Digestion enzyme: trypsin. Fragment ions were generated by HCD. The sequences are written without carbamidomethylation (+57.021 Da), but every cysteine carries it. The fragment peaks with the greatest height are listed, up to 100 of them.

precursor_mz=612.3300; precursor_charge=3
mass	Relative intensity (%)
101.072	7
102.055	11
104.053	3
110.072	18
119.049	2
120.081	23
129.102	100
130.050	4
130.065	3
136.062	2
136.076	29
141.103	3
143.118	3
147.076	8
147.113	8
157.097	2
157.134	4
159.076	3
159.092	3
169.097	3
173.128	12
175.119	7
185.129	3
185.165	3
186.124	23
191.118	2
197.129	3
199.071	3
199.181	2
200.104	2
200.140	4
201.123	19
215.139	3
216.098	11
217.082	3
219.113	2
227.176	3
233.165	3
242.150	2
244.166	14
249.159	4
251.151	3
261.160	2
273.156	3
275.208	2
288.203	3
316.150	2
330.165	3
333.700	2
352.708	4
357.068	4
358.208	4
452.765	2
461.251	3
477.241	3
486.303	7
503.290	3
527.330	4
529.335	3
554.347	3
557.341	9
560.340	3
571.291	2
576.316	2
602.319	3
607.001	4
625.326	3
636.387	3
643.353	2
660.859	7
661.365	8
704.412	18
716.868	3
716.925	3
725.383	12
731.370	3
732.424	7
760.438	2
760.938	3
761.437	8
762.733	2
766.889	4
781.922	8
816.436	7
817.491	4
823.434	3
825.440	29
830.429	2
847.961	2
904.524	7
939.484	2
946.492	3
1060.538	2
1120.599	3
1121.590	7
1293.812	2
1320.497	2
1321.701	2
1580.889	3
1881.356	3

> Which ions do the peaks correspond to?
147.113: y1, 244.166: y2, 358.208: y3, 486.303: y4, 557.341: y5, 704.412: y6, 352.708: y6++, 817.491: y7, 904.524: y8, 452.765: y8++, 503.290: y9++, 1120.599: y10, 660.859: y12++, 725.383: y13++, 781.922: y14++, 825.440: y15++, 186.124: b2, 273.156: b3, 602.319: b6, 830.429: b8, 129.102: y1-H2O, 716.868: y13-NH3++, 816.436: y15-H2O++, 169.097: b2-NH3, 316.150: internal-SLD, 330.165: internal-SLE, 461.251: internal-FAKN, 102.055: immonium E, 120.081: immonium F, 661.365: y12++ 13C

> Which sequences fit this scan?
{"GKSLESLDTSLFAKNPK": "90%"}

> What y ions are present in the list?
y1, y2, y3, y4, y5, y6, y7, y8, y9, y10, y12, y13, y14 and y15.

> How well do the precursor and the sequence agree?
Using the theoretical m/z of 612.3352, one obtains an error of -8.4 ppm.

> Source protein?
Splicing factor 3A subunit 3 (SF3A3, Q12874), residues 290 to 306.